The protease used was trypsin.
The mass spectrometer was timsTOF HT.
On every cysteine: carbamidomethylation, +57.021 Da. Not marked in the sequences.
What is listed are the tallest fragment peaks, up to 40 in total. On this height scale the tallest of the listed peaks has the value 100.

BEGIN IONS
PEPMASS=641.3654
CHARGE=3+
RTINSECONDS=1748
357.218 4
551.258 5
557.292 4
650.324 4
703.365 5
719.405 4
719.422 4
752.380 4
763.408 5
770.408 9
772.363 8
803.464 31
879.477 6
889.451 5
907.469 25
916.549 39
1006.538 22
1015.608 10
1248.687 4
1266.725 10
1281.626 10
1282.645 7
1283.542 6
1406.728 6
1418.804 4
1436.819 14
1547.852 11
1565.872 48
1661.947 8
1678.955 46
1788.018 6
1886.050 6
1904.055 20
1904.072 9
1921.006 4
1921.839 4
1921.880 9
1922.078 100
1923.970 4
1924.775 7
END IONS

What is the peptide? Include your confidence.
DKIEAVNHVISAEQLKK, probability 0.99

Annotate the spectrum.
1922.078 (parent), 1565.872 (y14), 1678.955 (y15), 916.549 (y8), 803.464 (y7), 907.469 (b8), 1006.538 (b9), 1436.819 (y13), 1547.852 (y14-H2O), 1015.608 (y9), 1266.725 (y11), 770.408 (b7), 1661.947 (y15-NH3), 879.477 (b16-H2O²⁺), 1406.728 (b13), 889.451 (b8-H2O), 557.292 (b5), 357.218 (b3), 1418.804 (y13-H2O)

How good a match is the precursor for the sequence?
m/z (calc) = 641.3617; error = +5.8 ppm.